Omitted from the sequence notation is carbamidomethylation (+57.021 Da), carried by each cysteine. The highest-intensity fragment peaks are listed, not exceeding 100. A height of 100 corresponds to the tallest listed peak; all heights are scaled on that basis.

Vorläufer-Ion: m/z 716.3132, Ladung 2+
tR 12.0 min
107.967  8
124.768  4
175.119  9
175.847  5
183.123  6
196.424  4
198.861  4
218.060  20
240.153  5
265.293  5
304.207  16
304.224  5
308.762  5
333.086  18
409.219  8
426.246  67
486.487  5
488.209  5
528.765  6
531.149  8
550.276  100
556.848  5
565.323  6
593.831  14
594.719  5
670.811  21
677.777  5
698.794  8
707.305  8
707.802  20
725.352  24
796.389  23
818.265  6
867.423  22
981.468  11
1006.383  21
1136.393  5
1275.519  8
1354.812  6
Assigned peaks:
* 175.119 = y1+ +R
* 426.246 = y4+ +PGP
* 550.276 = y10++
* 218.060 = b2+ +GC
* 333.086 = b3+ +D
* 1006.383 = b9+
* 409.219 = y4-NH3+
* 565.323 = y5-NH3+
* 725.352 = y6-NH3+
* 796.389 = y7-NH3+
* 867.423 = y8-NH3+
* 981.468 = y9-NH3+
* 531.149 = b5-NH3+
* 707.305 = parent-H2O++
* 707.802 = parent-NH3++
Sequence: GCDTNAACRPGPR
Certainty: fairly confident
Alternative assignments: none
Elemental formula: C54H90N22O20S2; Calculated mass: 1430.6143 Da; Backbone bonds with an ion: 4 of 12; Source protein: Nidogen-1 (NID1, P14543); Location: 678-690; Protein's organism: Homo sapiens; Observed mass: 1430.612 Da; Stretches of unproven order: G1-C2, T4-R9, P10-P12

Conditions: The sample under study is from Homo sapiens. The sample: material: brain microvessels; extract: tryptic peptides (FASP). Proteolysis was carried out with trypsin. The peptide ions were fragmented by HCD; the mass spectrometer was Q Exactive HF.